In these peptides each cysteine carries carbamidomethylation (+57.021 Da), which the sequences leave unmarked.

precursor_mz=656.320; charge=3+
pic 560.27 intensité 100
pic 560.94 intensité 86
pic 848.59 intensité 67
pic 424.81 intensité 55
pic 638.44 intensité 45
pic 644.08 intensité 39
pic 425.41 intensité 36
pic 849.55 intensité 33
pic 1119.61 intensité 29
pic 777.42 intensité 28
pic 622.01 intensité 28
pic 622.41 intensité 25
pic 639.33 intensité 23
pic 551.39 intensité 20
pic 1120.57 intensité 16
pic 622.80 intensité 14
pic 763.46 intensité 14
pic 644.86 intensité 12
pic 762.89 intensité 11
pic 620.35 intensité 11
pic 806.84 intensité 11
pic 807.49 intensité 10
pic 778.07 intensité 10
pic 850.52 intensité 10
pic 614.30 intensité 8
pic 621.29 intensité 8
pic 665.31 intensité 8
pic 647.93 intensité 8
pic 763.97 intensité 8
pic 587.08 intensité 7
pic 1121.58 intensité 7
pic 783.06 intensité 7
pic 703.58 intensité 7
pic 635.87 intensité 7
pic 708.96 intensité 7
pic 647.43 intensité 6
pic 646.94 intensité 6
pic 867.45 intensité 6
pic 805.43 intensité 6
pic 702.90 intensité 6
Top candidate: GRPPTEPLPDGWIM[Oxidation]TFH (tentative); alternatively GRPPTEPLPDGWIMTFH[Oxidation] (speculative)
Observed mass: 1965.938 Da
Peak identities for the leading candidate:
mz,ion
551.39,y4
850.52,y6
1119.61,y9
560.27,y9^2
665.31,y11^2
638.44,b6
848.59,b8
424.81,b8^2
708.96,b13^2
620.35,b6-H2O
639.33,b6 isotope
849.55,b8 isotope
1120.57,y9 isotope

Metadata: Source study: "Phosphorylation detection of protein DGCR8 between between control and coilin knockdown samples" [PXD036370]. The origin of the sample is Homo sapiens. The study identifies and quantifies phosphorylated peptides of the protein DGCR8 in control cells and in cells with coilin knocked down. DGCR8 was isolated as a band on an SDS-PAGE gel, digested in the gel and analysed by LC-MS/MS. There is one run per condition. The sample: material: DGCR8 protein gel band; genotype: coilin knockdown; extract: in-gel tryptic digest. Proteins were digested with trypsin. Instrument: Orbitrap Fusion (fragmentation by CID). Fragment tolerance: 0.5 m/z.